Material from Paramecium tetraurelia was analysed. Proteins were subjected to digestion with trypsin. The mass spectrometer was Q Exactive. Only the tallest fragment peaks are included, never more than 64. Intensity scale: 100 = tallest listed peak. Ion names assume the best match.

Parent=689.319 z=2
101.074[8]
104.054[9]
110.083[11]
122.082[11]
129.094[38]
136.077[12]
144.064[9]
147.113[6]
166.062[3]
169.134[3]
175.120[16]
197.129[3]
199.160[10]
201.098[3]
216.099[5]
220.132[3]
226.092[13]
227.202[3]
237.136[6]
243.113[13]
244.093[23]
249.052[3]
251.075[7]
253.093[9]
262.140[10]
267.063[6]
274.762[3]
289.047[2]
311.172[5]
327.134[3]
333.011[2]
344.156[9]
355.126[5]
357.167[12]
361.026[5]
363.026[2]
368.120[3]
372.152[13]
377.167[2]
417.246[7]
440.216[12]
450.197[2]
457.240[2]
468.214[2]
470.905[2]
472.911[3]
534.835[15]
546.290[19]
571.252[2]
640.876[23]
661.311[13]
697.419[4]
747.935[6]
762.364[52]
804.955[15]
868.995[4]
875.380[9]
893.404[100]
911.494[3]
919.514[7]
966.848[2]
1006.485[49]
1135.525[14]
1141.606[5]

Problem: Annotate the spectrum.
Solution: 893.404 (y7) | 762.364 (y6) | 1006.485 (y8) | 244.093 (int. NE) | 546.290 (y4) | 175.120 (y1) | 1135.525 (y9) | 661.311 (y5) | 372.152 (b4) | 243.113 (b3) | 104.054 (immonium M) | 344.156 (a4) | 417.246 (y3) | 216.099 (int. NE-28) | 355.126 (b4-17) | 468.214 (b5-17)

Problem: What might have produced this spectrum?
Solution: GANELMTDEIER
Confidence: confident
Alternative assignments: nothing close

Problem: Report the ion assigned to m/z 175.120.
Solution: The signal at m/z 175.120 corresponds to y1, namely the last residue (R), charge 1+.